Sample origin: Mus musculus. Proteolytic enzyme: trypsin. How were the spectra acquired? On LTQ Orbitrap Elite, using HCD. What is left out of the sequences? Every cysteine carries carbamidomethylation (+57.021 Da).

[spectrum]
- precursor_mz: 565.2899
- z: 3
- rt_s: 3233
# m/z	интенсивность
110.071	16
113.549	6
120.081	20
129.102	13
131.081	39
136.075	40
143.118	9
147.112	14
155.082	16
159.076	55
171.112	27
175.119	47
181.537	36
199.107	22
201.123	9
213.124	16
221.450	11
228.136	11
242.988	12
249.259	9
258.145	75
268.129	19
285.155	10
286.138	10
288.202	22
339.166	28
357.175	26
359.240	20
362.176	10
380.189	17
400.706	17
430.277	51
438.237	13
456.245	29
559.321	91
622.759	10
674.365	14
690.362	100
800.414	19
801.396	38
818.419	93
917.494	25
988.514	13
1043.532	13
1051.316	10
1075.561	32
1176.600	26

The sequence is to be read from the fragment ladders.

Precursor: m/z 565.2899; charge: 3+; neutral mass: 1692.848 Da.

The y series is read from the C-terminus and starts from water plus a proton (19.018):
y1 175.119: +156.101 = R
y2 288.202: +113.083 = L/I
y3 359.240: +71.038 = A
y4 430.277: +71.037 = A
y5 559.321: +129.044 = E
y6 690.362: +131.041 = M
y7 818.419: +128.057 = Q
y8 917.494: +99.075 = V
y9 988.514: +71.020 = A
y10 1075.561: +87.047 = S
y11 1176.600: +101.039 = T
Interval from the last y ion to the full peptide (MH+): 517.26 = unidentified residues

The b ladder begins at 1.007 (a proton) and is read from the N-terminus:
b2 159.076: +158.069 = a gap consistent with A + S, or G + T
b3 258.145: +99.069 = V

b 258.145 plus y 1176.600 differs from the neutral mass plus two protons by 260.12 = a gap consistent with L/I + M(+15.99), or P + Y

These steps get as far as {158.069}V{260.12}TSAVQMEAALR, leaving the gaps open. Read L as L or I.

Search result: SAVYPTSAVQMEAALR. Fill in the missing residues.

SA accounts for the 158.069 gap (calc. 158.069).
YP accounts for the 260.12 gap (calc. 260.116).
Its calculated mass is 1692.851 Da, and the precursor gives 1692.848.

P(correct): 99%
Explained peaks: 690.362 (y6+) | 818.419 (y7+) | 559.321 (y5+) | 258.145 (b3+) | 159.076 (b2+) | 430.277 (y4+) | 175.119 (y1+) | 136.075 (imm Y) | 131.081 (a2+) | 801.396 (y7-NH3+) | 1075.561 (y10+) | 456.245 (int(PTSAV)) | 171.112 (int(AV)) | 357.175 (int(PTSA)) | 1176.600 (y11+) | 917.494 (y8+) | 199.107 (int(PT)) | 288.202 (y2+) | 359.240 (y3+) | 800.414 (y7-H2O+) | 268.129 (int(PTS-H2O)) | 400.706 (y7-H2O++) | 988.514 (y9+) | 228.136 (int(VQ)) | 286.138 (int(PTS)) | 143.118 (int(AV-CO))